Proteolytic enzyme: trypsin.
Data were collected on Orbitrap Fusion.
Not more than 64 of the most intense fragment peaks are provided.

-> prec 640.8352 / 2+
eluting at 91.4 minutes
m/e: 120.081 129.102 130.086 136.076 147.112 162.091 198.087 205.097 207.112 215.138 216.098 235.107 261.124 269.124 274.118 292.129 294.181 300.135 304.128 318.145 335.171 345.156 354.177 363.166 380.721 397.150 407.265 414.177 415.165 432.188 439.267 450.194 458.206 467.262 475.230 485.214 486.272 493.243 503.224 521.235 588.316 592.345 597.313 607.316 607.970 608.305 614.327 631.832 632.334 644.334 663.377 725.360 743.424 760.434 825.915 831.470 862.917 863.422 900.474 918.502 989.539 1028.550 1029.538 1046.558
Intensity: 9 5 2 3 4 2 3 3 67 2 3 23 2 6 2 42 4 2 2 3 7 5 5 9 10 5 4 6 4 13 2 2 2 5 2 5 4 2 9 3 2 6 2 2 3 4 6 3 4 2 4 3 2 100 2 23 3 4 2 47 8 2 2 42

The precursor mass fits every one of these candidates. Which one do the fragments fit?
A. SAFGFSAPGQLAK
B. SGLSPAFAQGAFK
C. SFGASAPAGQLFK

C, which is SFGASAPAGQLFK.

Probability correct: 99%
Fragment matches:
120.081	imm F
129.102	y1-18
130.086	y1-17
147.112	y1
198.087	GAS-18 internal
205.097	FG internal
207.112	a2
216.098	GAS internal
235.107	b2
274.118	b3-18
292.129	b3
294.181	y2
335.171	a4
345.156	b4-18
354.177	PAGQ internal
363.166	b4
380.721	y7^2+
407.265	y3
432.188	b5-18
450.194	b5
467.262	PAGQL internal
486.272	y10-18^2+
493.243	a6
503.224	b6-18
521.235	b6
588.316	y12-18^2+
592.345	y5
597.313	y12^2+
614.327	PAGQLF internal
631.832	parent-18^2+
632.334	parent-18^2+ isotope
663.377	y6
760.434	y7
831.470	y8
918.502	y9
989.539	y10
1028.550	y11-18
1029.538	y11-17
1046.558	y11